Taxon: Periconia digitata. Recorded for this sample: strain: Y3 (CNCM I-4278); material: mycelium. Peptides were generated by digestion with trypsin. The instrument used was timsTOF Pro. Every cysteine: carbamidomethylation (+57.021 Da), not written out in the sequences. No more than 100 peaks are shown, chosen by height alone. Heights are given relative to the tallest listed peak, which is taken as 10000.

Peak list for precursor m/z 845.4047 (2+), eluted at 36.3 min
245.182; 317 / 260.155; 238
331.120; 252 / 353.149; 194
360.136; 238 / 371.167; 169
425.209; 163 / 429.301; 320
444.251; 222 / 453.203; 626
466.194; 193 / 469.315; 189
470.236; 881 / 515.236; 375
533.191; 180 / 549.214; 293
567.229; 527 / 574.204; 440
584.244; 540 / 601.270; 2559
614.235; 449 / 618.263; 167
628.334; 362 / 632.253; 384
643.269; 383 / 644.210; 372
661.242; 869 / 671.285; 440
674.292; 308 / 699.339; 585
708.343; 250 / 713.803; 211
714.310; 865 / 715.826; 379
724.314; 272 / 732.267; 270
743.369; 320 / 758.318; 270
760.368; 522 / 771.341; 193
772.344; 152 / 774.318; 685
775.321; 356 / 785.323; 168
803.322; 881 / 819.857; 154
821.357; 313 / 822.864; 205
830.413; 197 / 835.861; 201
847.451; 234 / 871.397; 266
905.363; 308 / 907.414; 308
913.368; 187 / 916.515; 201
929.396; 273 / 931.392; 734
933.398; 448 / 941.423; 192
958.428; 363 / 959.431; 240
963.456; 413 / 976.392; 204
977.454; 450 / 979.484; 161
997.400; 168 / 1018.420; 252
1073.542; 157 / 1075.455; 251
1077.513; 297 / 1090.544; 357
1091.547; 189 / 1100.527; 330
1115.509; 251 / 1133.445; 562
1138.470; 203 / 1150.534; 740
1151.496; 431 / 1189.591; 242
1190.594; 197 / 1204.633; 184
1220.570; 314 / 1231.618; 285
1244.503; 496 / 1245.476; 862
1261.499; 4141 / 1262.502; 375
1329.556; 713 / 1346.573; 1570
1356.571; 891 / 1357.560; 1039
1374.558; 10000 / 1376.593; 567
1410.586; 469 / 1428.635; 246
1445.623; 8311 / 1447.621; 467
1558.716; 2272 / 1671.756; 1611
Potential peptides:
#1 QNQVMSDQSDQIALL (firm, 99%)
Modified residues: none; Chemical formula: C69H116N20O27S; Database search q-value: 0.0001; Protein match: Coronin (PDIGIT_LOCUS10361, A0A9W4XX81); Organism: Periconia digitata; Measured neutral mass: 1688.795 Da; Peptide ends: one end was not made by the enzyme; Order taken from the database: Q1-Q3, S6-D7, I12-A13
Peak assignments:
m/z 245.182: y(2)
m/z 429.301: y(4)
m/z 1220.570: y(11)
m/z 371.167: b(3)
m/z 470.236: b(4)
m/z 601.270: b(5)
m/z 803.322: b(7)
m/z 931.392: b(8)
m/z 1018.420: b(9)
m/z 1133.445: b(10)
m/z 1261.499: b(11)
m/z 1445.623: b(13)
m/z 1558.716: b(14)
m/z 353.149: b(3)-18
m/z 453.203: b(4)-17
m/z 584.244: b(5)-17
m/z 671.285: b(6)-17
m/z 785.323: b(7)-18
m/z 913.368: b(8)-18
m/z 1244.503: b(11)-17
m/z 1356.571: b(12)-18
m/z 1357.560: b(12)-17
m/z 331.120: int SDQ
m/z 1262.502: b(11) M+1